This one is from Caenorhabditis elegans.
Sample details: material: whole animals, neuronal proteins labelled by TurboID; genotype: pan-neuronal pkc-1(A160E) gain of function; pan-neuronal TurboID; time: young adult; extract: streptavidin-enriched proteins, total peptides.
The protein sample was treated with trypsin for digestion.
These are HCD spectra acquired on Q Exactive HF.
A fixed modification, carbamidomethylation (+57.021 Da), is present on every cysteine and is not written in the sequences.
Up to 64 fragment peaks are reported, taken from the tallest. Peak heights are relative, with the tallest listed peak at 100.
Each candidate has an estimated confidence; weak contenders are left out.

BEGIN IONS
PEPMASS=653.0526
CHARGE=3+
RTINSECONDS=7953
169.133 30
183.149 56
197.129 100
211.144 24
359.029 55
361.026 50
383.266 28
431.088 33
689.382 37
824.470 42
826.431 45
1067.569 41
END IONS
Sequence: VPIPSLLAVGAIHQCLIR 90%
Precursor error: +0.9 ppm | Bond coverage: 5 of 17 | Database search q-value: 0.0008 | Protein match: glutamate synthase (NADH) (CELE_W07E11.1, K8F7V7) | Observed mass: 1956.136 Da | Order not shown by the fragments: V1-P2, P4-V9, G10-I12, Q14-R18
Explained peaks:
* 689.382 = y5
* 826.431 = y6
* 1067.569 = y9
* 824.470 = y15(2+)
* 197.129 = b2
* 169.133 = a2
* 183.149 = internal PI-CO
* 211.144 = internal PI